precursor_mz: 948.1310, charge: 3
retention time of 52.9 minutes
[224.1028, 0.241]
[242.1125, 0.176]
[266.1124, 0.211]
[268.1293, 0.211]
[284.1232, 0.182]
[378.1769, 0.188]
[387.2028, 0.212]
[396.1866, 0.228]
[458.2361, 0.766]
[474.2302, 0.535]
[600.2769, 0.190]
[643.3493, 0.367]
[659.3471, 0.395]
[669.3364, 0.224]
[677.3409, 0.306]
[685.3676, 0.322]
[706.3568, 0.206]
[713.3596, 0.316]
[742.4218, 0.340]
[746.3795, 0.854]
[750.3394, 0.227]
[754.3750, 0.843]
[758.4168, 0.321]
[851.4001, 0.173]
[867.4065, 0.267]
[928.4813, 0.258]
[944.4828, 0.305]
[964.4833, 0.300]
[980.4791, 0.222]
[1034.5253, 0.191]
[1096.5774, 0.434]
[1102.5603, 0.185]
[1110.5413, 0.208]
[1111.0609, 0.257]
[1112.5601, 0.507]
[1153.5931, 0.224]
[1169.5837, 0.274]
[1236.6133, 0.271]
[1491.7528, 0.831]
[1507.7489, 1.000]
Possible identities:
#1 GEQGPP[Oxidation]GPP[Oxidation]GFQGLPGPSGPAGEVGKPGER (confidence 0.10)
#2 GEQGPP[Oxidation]GPPGFQGLPGPSGPAGEVGKP[Oxidation]GER (confidence 0.10)
#3 GEQGPP[Oxidation]GPPGFQGLP[Oxidation]GPSGPAGEVGKPGER (confidence 0.05)
Same sequence; the site is what is uncertain.
Measured neutral mass: 2841.371 Da
Matched peaks, taking the likeliest candidate:
mz,ion
458.2361,y4
643.3493,y6
742.4218,y7
928.4813,y9
1096.5774,y11
1153.5931,y12
669.3364,y14 2+
1491.7528,y16
746.3795,y16 2+
1102.5603,y23 2+
224.1028,internal GPS-H2O
242.1125,internal GPS
266.1124,internal PGE-H2O
268.1293,internal GPP[Oxidation]
284.1232,internal PGE
396.1866,internal QGPP[Oxidation]
600.2769,internal PP[Oxidation]GFQG

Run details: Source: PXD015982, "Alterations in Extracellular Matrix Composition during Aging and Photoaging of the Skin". The analysed material came from Homo sapiens. Protease for the digest: trypsin. The measurements used LTQ Orbitrap Velos as the mass spectrometer and HCD for fragmentation.